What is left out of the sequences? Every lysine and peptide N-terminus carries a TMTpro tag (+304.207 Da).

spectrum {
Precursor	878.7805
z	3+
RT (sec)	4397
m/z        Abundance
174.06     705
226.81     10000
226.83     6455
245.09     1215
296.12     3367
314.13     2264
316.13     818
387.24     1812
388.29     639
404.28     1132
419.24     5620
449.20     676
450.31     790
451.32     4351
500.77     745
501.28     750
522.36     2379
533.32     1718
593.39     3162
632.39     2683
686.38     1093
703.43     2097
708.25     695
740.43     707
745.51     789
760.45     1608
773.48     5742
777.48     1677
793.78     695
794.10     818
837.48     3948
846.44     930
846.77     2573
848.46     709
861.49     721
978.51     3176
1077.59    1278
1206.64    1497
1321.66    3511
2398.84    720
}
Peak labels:
451.32  y1
522.36  y2
593.39  y3
740.43  y4
837.48  y5
419.24  y5^2
500.77  y6^2
404.28  b1
533.32  b2
632.39  b3
703.43  b4
760.45  b5
978.51  b6
1077.59  b7
1206.64  b8
1321.66  b9
773.48  y5-CH4SO
387.24  y5-CH4SO^2
245.09  internal PM[+15.9949]
296.12  internal PDT-H2O
314.13  internal PDT
316.13  internal PM[+15.9949]A
501.28  y6^2 iso1
Peptide call: VEVAGW[+31.9898]VEDPDTYPM[+15.9949]AAK, 90%
Modified residues: dioxidation on W6 and oxidation on M15
Formula: C105[13C]14H182N22[15N]4O38S
Precursor mass error: +0.6 ppm
Share of listed intensity explained: 64%
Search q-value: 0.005
Precursor neutral mass: 2633.320 Da
Stretches of unproven order: P10-T12

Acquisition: Peptides were produced with trypsin as the protease. The spectra were recorded on Orbitrap Fusion Lumos.